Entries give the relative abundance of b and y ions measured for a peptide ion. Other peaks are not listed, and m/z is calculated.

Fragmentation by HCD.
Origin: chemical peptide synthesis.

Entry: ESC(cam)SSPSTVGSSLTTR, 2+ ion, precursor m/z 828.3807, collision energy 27
175.119	2	y_1
217.082	1	b_2
276.167	3	y_2
377.113	6	b_3
377.214	5	y_3
464.145	2	b_4
490.298	2	y_4
551.177	5	b_5
553.296	14	y_11^2
577.330	5	y_5
596.812	4	y_12^2
664.362	5	y_6
720.343	4	y_14^2
721.384	47	y_7
820.452	13	y_8
921.500	9	y_9
935.378	3	b_9
1008.532	7	y_10
1105.585	100	y_11
1192.617	17	y_12
1279.649	14	y_13

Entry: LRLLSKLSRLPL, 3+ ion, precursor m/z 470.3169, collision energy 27
132.102	2	y_1
229.155	24	y_2
270.192	5	b_2
292.200	2	b_5^2
342.239	2	y_3
349.732	22	y_6^2
356.247	8	b_6^2
383.277	6	b_3
412.789	39	b_7^2
413.779	10	y_7^2
456.305	4	b_8^2
457.295	6	y_8^2
496.361	29	b_4
498.340	8	y_4
534.356	14	b_9^2
570.379	3	y_10^2
583.393	52	b_5
585.372	100	y_5
590.898	23	b_10^2
639.424	2	b_11^2
648.430	8	y_11^2
698.456	77	y_6
711.488	41	b_6
826.551	3	y_7
913.583	2	y_8

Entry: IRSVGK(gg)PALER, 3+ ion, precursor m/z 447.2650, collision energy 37
175.119	24	y_1
270.192	5	b_2
293.171	14	y_5^2
304.162	6	y_2
357.224	5	b_3
378.230	3	b_6^2
417.246	20	y_3
456.293	3	b_4
488.283	33	y_4
513.314	18	b_5
585.336	100	y_5
755.452	6	b_6

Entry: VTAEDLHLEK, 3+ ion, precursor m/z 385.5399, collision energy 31
147.113	50	y_1
201.123	38	b_2
263.653	12	y_4^2
276.155	24	y_2
320.195	15	y_5^2
377.708	12	y_6^2
389.239	53	y_3
401.203	5	b_4
442.230	15	y_7^2
477.748	42	y_8^2
526.298	67	y_4
528.272	9	y_9^2
639.382	48	y_5
754.409	100	y_6
883.452	98	y_7
954.489	21	y_8

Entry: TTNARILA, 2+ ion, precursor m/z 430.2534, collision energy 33
203.103	16	b_2
317.146	4	b_3
388.183	3	b_4
472.324	36	y_4
543.361	44	y_5
657.404	100	y_6
758.452	9	y_7